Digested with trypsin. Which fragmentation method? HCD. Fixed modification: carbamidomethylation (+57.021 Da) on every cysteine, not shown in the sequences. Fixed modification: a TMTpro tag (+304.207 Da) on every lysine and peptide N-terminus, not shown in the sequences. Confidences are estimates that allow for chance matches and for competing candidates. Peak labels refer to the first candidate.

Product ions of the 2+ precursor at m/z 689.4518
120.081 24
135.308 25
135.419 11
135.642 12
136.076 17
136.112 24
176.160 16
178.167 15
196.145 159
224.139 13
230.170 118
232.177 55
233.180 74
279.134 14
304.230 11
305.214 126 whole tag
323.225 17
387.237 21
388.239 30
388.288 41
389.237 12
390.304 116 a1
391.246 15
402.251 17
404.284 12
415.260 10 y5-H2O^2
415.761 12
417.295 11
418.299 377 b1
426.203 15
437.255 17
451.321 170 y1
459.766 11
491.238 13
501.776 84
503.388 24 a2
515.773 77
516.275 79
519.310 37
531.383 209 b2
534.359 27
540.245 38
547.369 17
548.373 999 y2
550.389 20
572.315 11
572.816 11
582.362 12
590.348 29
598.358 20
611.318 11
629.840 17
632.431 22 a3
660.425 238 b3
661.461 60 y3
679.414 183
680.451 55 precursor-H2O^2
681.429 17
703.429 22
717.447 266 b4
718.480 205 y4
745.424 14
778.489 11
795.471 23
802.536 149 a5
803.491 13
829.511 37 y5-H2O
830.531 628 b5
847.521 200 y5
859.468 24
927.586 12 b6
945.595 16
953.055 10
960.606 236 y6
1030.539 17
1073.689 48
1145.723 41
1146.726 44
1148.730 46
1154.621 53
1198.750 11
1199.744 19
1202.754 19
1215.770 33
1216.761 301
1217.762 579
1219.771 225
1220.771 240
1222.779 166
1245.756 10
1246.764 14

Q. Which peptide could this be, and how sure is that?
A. LIEGLPK
Match probability: 0.99
Other contenders: none

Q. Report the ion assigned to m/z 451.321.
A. The peak at m/z 451.321 is the ion y1, which here means the last residue (K), charge 1+.

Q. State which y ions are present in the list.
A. y1, y2, y3, y4, y5 and y6.

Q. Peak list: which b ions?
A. b1, b2, b3, b4, b5 and b6.